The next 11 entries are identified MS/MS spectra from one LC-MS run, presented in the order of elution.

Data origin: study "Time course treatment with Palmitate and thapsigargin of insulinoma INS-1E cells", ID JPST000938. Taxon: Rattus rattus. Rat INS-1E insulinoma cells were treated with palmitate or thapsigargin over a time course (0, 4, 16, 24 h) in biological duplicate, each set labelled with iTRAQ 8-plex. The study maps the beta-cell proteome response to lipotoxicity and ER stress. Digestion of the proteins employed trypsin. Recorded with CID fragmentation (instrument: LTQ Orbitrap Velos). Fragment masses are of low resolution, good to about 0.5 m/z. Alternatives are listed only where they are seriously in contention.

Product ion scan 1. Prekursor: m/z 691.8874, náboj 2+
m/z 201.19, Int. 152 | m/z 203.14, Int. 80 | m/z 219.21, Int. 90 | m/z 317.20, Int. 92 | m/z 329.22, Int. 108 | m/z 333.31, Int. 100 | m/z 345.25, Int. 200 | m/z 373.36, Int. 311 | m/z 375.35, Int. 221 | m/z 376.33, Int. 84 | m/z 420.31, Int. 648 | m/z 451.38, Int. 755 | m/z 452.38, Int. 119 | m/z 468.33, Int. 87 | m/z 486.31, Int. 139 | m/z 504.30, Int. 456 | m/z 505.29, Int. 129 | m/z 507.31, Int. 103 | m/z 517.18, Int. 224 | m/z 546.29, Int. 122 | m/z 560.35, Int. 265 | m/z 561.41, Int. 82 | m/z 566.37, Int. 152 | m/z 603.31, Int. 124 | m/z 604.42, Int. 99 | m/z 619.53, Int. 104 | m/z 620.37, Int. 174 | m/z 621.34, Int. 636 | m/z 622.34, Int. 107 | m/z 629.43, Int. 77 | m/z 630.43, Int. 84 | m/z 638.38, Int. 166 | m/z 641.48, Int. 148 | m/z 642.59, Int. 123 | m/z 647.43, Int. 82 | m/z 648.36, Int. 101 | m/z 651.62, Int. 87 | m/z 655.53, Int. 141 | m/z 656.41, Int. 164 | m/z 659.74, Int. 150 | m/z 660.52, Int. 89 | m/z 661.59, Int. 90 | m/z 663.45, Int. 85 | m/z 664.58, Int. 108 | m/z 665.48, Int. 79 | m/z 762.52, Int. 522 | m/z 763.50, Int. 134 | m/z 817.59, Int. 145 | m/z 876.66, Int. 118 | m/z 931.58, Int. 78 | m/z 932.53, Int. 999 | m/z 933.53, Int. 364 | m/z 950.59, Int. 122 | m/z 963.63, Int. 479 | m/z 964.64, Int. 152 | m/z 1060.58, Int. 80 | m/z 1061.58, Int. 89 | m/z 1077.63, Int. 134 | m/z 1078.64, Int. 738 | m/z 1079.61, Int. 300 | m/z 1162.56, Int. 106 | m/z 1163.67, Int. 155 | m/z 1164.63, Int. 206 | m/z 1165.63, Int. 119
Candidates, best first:
1) [iTRAQ8plex]-DSNPVDK[iTRAQ8plex] [near certain]
Fragment annotation: 932.53 b(6), 451.38 y(1), 420.31 b(1), 621.34 b(3), 762.52 y(4), 963.63 y(6), 933.53 b(6) isotope, 566.37 y(2), 964.64 y(6) isotope, 817.59 b(5), 763.50 y(4) isotope, 603.31 b(3)-H2O, 452.38 y(1) isotope, 876.66 y(5), 622.34 b(3) isotope, 507.31 b(2), 647.43 y(3)-H2O, 665.48 y(3)

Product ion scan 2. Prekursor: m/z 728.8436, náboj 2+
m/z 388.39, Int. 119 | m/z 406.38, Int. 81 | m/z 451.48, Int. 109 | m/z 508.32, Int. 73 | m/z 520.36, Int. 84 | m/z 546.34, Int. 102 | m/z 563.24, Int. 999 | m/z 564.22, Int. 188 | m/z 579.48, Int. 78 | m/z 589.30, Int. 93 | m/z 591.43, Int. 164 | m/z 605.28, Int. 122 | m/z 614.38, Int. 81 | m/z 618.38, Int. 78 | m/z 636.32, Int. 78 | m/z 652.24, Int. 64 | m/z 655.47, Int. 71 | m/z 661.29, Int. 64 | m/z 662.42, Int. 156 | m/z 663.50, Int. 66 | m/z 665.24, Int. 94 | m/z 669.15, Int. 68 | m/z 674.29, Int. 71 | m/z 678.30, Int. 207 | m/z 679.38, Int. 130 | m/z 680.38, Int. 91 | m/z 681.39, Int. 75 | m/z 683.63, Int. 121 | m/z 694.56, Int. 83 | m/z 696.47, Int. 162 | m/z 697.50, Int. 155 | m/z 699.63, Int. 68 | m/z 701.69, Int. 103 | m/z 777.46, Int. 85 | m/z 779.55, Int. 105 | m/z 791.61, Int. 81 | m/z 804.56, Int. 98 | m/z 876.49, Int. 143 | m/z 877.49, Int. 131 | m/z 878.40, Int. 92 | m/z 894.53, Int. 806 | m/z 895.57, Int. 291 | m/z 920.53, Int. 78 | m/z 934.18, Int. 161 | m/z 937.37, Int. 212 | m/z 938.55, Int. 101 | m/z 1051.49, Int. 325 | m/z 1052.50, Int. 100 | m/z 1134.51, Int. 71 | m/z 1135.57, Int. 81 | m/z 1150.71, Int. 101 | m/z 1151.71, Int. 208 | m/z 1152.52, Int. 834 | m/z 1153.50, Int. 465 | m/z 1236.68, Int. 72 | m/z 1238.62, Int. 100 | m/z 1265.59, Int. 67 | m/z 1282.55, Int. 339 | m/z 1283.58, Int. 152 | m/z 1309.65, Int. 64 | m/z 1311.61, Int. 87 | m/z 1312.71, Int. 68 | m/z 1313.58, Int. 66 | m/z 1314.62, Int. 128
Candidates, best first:
1) [iTRAQ8plex]-TNC[Carbamidomethyl]VDC[Carbamidomethyl]LDR [near certain]
Fragment annotation: 563.24 y(4), 894.53 b(5), 1282.55 b(8), 1051.49 y(8), 895.57 b(5) isotope, 937.37 y(7), 678.30 y(5), 564.22 y(4) isotope, 1283.58 b(8) isotope, 876.49 b(5)-H2O, 779.55 b(4), 938.55 y(7) isotope, 1052.50 y(8) isotope, 680.38 b(3), 777.46 y(6), 520.36 b(2), 406.38 b(1), 1265.59 b(8)-NH3, 652.24 a(3), 661.29 y(5)-NH3

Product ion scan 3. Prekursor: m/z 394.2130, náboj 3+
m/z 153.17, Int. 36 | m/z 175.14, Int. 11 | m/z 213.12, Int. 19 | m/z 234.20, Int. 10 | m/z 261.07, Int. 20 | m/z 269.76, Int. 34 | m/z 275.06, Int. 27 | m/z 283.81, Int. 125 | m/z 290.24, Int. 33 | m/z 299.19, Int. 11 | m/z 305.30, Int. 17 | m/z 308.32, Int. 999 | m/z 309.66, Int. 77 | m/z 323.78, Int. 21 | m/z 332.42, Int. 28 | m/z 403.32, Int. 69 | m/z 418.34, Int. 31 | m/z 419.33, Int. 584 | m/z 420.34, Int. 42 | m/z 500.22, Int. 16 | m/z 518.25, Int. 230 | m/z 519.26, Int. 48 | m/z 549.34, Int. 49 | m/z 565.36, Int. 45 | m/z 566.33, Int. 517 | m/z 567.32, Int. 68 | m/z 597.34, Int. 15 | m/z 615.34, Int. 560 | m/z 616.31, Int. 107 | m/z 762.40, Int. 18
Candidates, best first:
1) [iTRAQ8plex]-NFPDLDR [near certain]
Fragment annotation: 308.32 y(5)++, 419.33 b(1), 615.34 y(5), 566.33 b(2), 518.25 y(4), 283.81 b(2)++, 616.31 y(5) isotope, 403.32 y(3), 567.32 b(2) isotope, 549.34 b(2)-NH3, 519.26 y(4) isotope, 420.34 b(1) isotope, 290.24 y(2), 762.40 y(6), 175.14 y(1)

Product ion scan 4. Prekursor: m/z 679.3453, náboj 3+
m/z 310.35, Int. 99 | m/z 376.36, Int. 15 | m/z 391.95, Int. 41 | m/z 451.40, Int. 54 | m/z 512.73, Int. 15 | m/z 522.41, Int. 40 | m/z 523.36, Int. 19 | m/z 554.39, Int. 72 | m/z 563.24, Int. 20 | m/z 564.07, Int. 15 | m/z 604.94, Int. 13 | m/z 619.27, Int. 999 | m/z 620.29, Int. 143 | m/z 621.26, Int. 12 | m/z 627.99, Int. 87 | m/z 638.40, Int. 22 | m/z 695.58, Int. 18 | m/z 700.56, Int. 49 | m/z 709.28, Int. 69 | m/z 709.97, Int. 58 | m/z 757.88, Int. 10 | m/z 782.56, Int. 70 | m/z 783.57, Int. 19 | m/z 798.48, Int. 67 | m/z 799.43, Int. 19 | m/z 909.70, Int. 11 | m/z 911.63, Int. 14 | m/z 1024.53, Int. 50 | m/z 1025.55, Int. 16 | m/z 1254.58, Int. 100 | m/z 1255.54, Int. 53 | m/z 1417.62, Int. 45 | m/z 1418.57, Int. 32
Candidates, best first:
1) [iTRAQ8plex]-AFDC[Carbamidomethyl]PETEYPAK[iTRAQ8plex] [near certain]
Fragment annotation: 1254.58 b(8), 310.35 y(3)++, 627.99 b(8)++, 554.39 b(7)-H2O++, 782.56 y(4), 709.28 b(9)++, 798.48 b(4), 451.40 y(1), 1255.54 b(8) isotope, 1024.53 b(6), 1417.62 b(9), 391.95 y(4)++, 522.41 y(2), 1418.57 b(9) isotope, 638.40 b(3), 563.24 b(7)++, 783.57 y(4) isotope, 799.43 b(4) isotope, 1025.55 b(6) isotope, 376.36 b(1)

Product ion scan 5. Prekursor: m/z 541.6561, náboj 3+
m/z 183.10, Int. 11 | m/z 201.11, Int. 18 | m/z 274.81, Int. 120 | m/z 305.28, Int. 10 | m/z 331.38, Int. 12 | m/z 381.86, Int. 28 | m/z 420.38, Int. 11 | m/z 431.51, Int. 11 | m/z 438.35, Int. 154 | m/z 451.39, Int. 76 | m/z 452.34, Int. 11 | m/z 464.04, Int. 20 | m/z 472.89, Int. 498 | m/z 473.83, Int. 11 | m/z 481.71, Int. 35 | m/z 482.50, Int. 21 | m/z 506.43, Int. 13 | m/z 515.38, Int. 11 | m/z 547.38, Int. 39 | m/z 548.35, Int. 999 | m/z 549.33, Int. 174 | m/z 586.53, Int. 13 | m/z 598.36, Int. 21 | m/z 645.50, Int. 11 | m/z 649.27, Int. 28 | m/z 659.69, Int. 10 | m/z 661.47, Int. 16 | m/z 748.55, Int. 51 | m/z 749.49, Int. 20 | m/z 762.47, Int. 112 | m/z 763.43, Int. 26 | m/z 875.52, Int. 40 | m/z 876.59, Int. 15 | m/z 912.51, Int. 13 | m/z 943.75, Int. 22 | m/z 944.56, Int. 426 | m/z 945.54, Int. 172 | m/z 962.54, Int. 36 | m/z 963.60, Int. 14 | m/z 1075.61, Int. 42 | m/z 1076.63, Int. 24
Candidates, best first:
1) [iTRAQ8plex]-DNDLISLPK[iTRAQ8plex] [near certain]
Fragment annotation: 548.35 y(2), 472.89 b(6)-H2O++, 944.56 b(6)-H2O, 549.33 y(2) isotope, 945.54 b(6)-H2O isotope, 438.35 b(5)++, 274.81 y(2)++, 762.47 b(4), 451.39 y(1), 748.55 y(4), 1075.61 b(7), 875.52 b(5), 962.54 b(6), 481.71 b(6)++, 381.86 b(4)++, 649.27 b(3), 763.43 b(4) isotope, 1076.63 b(7) isotope, 749.49 y(4) isotope, 876.59 b(5) isotope, 963.60 b(6) isotope, 452.34 y(1) isotope

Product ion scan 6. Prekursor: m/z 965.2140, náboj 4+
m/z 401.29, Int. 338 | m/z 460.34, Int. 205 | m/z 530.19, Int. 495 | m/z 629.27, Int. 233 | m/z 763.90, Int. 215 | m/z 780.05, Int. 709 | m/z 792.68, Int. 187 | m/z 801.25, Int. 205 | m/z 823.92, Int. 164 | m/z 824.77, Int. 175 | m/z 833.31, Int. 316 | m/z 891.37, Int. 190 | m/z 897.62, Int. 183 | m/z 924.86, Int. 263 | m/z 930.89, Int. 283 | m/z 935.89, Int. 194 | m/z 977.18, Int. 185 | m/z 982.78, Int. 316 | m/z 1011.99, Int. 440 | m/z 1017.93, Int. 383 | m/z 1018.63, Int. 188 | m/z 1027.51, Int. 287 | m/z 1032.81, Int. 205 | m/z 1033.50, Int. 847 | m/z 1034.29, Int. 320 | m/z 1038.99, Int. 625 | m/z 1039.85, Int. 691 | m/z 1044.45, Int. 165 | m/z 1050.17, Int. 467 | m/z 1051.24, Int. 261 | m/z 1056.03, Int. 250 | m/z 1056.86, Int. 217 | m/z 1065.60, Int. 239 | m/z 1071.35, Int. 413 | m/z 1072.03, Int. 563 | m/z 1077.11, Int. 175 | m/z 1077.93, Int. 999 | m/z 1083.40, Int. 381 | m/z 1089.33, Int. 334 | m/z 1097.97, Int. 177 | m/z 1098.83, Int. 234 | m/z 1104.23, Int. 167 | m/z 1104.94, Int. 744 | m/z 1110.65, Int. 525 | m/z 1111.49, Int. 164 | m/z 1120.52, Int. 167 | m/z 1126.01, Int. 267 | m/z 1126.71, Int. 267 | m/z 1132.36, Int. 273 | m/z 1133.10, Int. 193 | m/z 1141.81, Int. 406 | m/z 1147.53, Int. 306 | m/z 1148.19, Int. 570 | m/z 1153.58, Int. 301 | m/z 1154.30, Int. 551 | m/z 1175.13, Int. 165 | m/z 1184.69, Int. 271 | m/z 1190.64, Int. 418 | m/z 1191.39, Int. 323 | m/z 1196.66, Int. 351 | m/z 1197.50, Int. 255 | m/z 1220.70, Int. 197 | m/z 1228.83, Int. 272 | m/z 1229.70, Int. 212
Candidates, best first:
1) [Acetyl]-SAAEEVDGLGVVRPHYGSVLDNERLTAEEM[Oxidation]DERR [very likely]
Fragment annotation: 1039.85 y(17)++ or b(20)++, 1038.99 y(27)+++, 530.19 b(5), 401.29 b(4), 1153.58 y(30)+++, 1228.83 b(33)+++, 629.27 b(6), 801.25 b(8), 460.34 y(3), 1097.97 b(21)++

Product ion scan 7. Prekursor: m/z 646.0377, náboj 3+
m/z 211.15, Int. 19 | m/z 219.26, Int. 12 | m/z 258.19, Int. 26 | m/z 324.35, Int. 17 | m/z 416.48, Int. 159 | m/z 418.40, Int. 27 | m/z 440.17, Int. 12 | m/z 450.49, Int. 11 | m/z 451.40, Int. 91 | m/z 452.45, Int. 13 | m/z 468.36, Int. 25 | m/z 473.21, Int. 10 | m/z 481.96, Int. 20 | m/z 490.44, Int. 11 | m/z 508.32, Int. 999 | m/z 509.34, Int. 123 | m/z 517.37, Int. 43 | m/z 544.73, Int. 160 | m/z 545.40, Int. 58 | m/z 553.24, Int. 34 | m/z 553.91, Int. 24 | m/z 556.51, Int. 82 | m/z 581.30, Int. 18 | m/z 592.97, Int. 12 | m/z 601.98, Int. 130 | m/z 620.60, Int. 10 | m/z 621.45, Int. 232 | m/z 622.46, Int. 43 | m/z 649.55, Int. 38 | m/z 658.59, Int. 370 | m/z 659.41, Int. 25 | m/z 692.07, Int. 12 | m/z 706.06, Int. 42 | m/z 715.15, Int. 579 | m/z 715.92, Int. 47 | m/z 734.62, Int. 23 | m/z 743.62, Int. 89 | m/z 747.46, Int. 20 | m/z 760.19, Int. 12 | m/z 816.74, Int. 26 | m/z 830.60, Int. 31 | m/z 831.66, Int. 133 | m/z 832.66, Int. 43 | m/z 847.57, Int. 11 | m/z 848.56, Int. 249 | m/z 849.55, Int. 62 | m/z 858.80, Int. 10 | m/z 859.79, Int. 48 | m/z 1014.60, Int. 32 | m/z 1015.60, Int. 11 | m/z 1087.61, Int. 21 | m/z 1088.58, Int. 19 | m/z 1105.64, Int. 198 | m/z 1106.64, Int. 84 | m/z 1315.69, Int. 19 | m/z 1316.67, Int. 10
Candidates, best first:
1) [iTRAQ8plex]-IVDDTPC[Carbamidomethyl]PLLGK[iTRAQ8plex] [near certain]
Fragment annotation: 508.32 y(2), 715.15 b(10)++, 658.59 b(9)++, 848.56 b(5), 621.45 y(3), 1105.64 b(7), 544.73 y(7)++ or b(7)-H2O++, 416.48 y(5)++, 831.66 y(5), 601.98 b(8)++, 509.34 y(2) isotope, 451.40 y(1), 743.62 b(11)++, 1106.64 b(7) isotope, 849.55 b(5) isotope, 622.46 y(3) isotope, 832.66 y(5) isotope, 517.37 b(2), 706.06 b(10)-H2O++, 649.55 b(9)-H2O++, 553.24 b(7)++, 830.60 b(5)-H2O, 418.40 b(1), 734.62 y(4), 1087.61 b(7)-H2O, 747.46 b(4), 452.45 y(1) isotope

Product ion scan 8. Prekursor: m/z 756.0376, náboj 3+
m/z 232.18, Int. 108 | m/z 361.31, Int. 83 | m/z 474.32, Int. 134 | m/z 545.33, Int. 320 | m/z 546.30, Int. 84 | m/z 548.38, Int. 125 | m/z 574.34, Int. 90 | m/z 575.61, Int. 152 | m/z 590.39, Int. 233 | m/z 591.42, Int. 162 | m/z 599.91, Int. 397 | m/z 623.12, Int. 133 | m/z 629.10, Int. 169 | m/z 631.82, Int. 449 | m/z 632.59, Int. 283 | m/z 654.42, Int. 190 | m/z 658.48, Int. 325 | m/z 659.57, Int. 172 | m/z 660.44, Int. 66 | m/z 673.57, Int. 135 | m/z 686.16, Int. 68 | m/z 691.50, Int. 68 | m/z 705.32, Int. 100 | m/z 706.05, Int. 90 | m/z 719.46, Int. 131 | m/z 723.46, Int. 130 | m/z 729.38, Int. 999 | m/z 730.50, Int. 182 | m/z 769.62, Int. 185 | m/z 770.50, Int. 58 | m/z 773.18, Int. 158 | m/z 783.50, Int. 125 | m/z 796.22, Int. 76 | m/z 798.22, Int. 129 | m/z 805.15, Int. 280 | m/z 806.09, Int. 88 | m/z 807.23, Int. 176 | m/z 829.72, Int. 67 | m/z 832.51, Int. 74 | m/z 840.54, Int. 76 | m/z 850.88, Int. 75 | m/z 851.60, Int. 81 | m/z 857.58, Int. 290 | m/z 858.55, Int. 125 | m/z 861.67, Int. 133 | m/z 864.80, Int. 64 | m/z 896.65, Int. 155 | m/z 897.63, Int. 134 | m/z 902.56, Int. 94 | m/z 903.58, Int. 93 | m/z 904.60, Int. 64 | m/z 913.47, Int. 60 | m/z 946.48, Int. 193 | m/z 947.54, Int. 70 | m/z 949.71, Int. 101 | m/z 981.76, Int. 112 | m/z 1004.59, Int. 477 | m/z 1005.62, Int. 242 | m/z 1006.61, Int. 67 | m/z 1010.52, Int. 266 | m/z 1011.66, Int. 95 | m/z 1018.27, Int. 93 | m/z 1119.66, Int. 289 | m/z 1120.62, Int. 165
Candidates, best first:
1) [iTRAQ8plex]-SM[Oxidation]DELNHDFQALALEGR [near certain]
Fragment annotation: 729.38 y(7), 1004.59 y(9), 631.82 b(8)++, 658.48 y(6), 545.33 y(5), 857.58 y(8), 1119.66 y(10), 805.15 b(11)++, 1010.52 b(6), 1005.62 y(9) isotope, 654.42 b(3), 769.62 b(10)++, 730.50 y(7) isotope, 807.23 y(14)++, 659.57 y(6) isotope, 629.10 y(11)++, 1120.62 y(10) isotope, 474.32 y(4), 861.67 b(12)++, 858.55 y(8) isotope, 783.50 b(4), 232.18 y(2), 705.32 b(9)++, 1011.66 b(6) isotope, 1018.27 b(15)++, 574.34 b(7)++, 546.30 y(5) isotope, 361.31 y(3), 840.54 y(8)-NH3, 686.16 y(12)++, 864.80 y(15)++

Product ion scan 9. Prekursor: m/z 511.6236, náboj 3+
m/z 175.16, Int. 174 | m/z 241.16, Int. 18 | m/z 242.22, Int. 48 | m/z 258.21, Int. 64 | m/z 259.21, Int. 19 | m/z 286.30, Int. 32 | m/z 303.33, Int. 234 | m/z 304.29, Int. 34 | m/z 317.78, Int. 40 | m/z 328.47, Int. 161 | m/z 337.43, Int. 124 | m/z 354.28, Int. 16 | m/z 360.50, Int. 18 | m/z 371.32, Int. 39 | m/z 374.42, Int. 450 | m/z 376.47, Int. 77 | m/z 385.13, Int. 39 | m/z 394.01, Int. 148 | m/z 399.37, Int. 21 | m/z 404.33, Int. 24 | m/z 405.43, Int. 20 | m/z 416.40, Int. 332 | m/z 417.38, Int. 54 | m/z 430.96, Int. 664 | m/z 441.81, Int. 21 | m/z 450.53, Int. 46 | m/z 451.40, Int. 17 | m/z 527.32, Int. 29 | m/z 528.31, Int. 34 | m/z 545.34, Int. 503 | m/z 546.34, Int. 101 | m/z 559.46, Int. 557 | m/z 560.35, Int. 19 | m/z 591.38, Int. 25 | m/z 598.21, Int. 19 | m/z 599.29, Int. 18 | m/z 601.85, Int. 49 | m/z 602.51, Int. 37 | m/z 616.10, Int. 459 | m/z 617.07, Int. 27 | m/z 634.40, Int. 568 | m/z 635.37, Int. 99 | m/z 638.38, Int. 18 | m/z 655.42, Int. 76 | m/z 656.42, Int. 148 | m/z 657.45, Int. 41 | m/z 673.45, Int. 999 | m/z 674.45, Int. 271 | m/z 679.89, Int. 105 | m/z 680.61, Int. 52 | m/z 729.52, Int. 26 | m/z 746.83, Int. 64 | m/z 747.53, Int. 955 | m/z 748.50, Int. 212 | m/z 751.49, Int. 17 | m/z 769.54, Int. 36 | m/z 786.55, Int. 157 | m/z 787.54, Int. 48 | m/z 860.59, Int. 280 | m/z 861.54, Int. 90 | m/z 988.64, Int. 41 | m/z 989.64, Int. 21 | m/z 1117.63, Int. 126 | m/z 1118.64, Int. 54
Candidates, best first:
1) [iTRAQ8plex]-AEELIQEIQR [near certain]
Fragment annotation: 673.45 y(5), 747.53 b(4), 430.96 b(5)++, 634.40 b(3), 559.46 b(7)++, 545.34 y(4), 616.10 b(8)++, 374.42 b(4)++, 416.40 y(3), 860.59 b(5), 674.45 y(5) isotope, 303.33 y(2), 748.50 b(4) isotope, 175.16 y(1), 328.47 y(5)-H2O++, 786.55 y(6), 656.42 y(5)-NH3, 394.01 y(6)++, 1117.63 b(7), 337.43 y(5)++, 679.89 b(9)++, 546.34 y(4) isotope, 635.37 b(3) isotope, 861.54 b(5) isotope, 376.47 b(1), 655.42 y(5)-H2O, 1118.64 b(7) isotope, 417.38 y(3) isotope, 787.54 y(6) isotope, 450.53 y(7)++, 657.45 y(5)-NH3 isotope, 988.64 b(6), 769.54 y(6)-NH3, 528.31 y(4)-NH3, 286.30 y(2)-NH3, 527.32 y(4)-H2O, 729.52 b(4)-H2O, 989.64 b(6) isotope, 399.37 y(3)-NH3

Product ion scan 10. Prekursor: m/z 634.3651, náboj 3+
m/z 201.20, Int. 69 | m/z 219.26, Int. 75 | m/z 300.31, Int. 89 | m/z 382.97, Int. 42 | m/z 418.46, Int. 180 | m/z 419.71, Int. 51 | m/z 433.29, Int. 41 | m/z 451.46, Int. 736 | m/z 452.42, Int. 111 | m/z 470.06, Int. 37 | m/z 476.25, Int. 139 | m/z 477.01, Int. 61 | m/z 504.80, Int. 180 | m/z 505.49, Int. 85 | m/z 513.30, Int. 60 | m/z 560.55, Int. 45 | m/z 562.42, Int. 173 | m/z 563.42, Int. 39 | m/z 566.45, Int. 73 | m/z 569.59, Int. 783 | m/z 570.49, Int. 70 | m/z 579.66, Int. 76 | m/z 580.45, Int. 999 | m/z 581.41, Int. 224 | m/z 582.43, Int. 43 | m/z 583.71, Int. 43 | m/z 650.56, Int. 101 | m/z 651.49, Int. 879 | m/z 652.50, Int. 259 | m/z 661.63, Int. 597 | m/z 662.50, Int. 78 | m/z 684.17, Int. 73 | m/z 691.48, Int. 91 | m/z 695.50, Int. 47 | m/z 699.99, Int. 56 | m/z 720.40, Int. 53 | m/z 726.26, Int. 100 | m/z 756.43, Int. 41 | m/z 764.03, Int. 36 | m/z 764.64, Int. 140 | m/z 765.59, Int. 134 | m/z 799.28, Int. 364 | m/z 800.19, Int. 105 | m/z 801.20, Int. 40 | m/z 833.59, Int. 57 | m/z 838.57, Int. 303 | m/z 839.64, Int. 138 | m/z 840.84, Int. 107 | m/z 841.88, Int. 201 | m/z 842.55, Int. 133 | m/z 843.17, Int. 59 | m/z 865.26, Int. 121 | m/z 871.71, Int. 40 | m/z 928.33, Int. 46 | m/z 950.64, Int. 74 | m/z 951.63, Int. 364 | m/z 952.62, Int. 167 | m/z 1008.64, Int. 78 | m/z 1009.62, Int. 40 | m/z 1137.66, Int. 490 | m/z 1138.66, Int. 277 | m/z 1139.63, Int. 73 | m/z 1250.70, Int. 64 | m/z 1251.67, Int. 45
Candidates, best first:
1) [iTRAQ8plex]-LSDAFLGELAEK[iTRAQ8plex] [near certain]
Fragment annotation: 580.45 y(2), 651.49 y(3), 569.59 b(8)++, 451.46 y(1), 661.63 b(10)++, 1137.66 b(8), 951.63 b(6), 838.57 b(5), 1138.66 b(8) isotope, 652.50 y(3) isotope, 581.41 y(2) isotope, 418.46 b(1), 504.80 b(7)++, 562.42 y(2)-H2O, 952.62 b(6) isotope, 764.64 y(4), 476.25 b(6)++ or y(6)++, 839.64 b(5) isotope, 452.42 y(1) isotope, 726.26 b(11)++, 691.48 b(4), 505.49 b(2), 1008.64 b(7), 950.64 y(6), 1250.70 b(9), 560.55 b(8)-H2O++, 1251.67 b(9) isotope, 382.97 y(4)++, 1009.62 b(7) isotope

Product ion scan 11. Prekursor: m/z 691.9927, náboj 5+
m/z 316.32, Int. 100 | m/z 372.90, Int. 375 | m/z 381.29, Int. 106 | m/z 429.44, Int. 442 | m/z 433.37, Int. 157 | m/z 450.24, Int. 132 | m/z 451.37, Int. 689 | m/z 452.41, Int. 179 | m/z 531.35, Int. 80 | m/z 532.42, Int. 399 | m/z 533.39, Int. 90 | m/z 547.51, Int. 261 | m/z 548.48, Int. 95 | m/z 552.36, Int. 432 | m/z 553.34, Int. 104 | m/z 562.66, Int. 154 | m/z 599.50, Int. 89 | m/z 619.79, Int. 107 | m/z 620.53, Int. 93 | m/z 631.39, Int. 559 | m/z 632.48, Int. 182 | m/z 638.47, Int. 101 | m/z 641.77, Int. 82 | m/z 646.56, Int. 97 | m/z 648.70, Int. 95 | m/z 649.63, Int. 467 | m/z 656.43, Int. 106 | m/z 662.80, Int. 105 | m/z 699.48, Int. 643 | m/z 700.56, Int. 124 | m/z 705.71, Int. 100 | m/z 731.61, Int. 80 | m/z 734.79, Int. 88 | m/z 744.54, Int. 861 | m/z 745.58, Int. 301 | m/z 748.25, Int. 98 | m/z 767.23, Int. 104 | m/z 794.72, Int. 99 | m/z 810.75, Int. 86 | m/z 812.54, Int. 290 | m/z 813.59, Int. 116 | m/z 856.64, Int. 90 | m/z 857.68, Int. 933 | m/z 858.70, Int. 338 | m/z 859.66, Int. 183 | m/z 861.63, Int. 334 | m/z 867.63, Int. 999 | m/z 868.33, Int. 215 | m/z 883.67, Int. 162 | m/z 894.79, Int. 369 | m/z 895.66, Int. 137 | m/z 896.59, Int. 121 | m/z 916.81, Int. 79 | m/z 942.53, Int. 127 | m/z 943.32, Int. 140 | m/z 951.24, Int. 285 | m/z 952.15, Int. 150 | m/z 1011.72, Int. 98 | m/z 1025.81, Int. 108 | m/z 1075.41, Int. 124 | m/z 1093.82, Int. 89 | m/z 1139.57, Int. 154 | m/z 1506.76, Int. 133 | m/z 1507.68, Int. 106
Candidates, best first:
1) [iTRAQ8plex]-QVVLIPGLISGLEEDQYGM[Oxidation]PLAIFTK[iTRAQ8plex] [near certain]
Fragment annotation: 857.68 b(5), 744.54 b(4), 451.37 y(1), 699.48 y(3), 631.39 b(3), 649.63 y(9)++, 429.44 b(5)++, 552.36 y(2), 532.42 b(2), 372.90 b(4)++, 858.70 b(5) isotope, 745.58 b(4) isotope, 812.54 y(4), 547.51 y(7)++, 632.48 b(3) isotope, 452.41 y(1) isotope, 883.67 y(5), 433.37 b(1) or y(1)-H2O, 700.56 y(3) isotope, 813.59 y(4) isotope, 553.34 y(2) isotope, 1011.72 b(7), 533.39 b(2) isotope, 1093.82 y(7), 916.81 y(13)++